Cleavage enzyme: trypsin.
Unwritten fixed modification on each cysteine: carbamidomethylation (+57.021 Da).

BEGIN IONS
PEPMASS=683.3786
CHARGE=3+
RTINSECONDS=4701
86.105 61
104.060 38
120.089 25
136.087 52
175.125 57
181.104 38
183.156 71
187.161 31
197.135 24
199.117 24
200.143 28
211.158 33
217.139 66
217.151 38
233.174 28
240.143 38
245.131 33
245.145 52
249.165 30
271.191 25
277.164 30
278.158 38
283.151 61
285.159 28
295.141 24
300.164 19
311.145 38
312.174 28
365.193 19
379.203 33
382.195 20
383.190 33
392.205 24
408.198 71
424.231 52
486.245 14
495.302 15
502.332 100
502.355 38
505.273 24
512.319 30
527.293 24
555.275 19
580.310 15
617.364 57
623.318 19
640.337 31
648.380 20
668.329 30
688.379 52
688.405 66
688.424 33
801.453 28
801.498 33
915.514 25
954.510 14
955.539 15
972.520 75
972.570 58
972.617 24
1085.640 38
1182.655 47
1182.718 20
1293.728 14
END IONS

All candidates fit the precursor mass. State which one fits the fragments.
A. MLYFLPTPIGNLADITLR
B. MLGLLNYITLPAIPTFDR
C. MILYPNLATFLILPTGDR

MLYFLPTPIGNLADITLR, labeled A. Matched b and y ions per candidate: 13 for A, 2 for B and 2 for C.

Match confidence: 0.99
Interpreted peaks: 175.125: y1, 502.332: y4, 617.364: y5, 688.405: y6, 801.498: y7, 915.514: y8, 972.570: y9, 1085.640: y10, 1182.655: y11, 245.131: b2, 408.198: b3, 555.275: b4, 668.329: b5, 136.087: y2-NH3++, 954.510: y9-H2O, 955.539: y9-NH3, 217.139: a2, 285.159: internal-IGN, 424.231: internal-LYF, 495.302: internal-PIGNL, 580.310: internal-PTPIGN